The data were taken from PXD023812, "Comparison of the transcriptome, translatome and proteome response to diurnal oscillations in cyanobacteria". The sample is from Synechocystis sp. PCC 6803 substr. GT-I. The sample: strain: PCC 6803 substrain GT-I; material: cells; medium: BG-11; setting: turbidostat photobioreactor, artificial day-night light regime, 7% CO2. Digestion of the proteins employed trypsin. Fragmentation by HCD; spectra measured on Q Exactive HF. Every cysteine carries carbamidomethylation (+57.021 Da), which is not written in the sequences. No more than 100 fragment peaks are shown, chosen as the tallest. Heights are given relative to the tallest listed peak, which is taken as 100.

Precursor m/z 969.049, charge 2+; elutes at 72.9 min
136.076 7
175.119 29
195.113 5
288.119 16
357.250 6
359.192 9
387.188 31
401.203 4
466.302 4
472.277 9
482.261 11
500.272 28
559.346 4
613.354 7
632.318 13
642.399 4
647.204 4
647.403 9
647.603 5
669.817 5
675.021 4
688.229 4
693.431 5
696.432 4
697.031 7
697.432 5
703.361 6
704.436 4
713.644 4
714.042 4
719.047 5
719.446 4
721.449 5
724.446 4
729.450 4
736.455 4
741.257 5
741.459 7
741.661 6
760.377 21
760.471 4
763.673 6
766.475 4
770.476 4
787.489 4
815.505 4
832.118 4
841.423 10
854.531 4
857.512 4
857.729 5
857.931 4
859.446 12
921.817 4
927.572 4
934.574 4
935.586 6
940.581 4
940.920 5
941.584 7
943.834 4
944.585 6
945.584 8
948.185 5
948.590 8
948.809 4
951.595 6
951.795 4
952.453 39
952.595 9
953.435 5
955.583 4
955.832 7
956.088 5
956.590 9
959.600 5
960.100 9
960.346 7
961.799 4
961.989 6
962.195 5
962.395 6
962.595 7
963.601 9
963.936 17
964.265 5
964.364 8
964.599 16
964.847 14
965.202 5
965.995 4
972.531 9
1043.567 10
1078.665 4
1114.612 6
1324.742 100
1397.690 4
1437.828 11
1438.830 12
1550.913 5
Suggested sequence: TADVIIPLAALVGAPLCSR
Match probability: 99%
Elemental formula: C86H149N23O25S
Intensity explained: 42%
Protein: HrEpiB (sll0576, P74729)
Residues: 70-88
Taxon: Synechocystis sp.
Neutral mass: 1936.083 Da
Stretches of unproven order: T1-D3, P7-L8, P15-S18
Marked peaks: 175.119 (y1) | 288.119 (b3) | 359.192 (a4) | 387.188 (b4) | 466.302 (internal PLAAL) | 472.277 (a5) | 482.261 (b5-H2O) | 500.272 (b5) | 613.354 (b6) | 632.318 (y5) | 703.361 (y6) | 760.377 (y7) | 859.446 (y8) | 972.531 (y9) | 1043.567 (y10) | 1114.612 (y11) | 1324.742 (y13) | 1437.828 (y14) | 1438.830 (y14 13C) | 1550.913 (y15)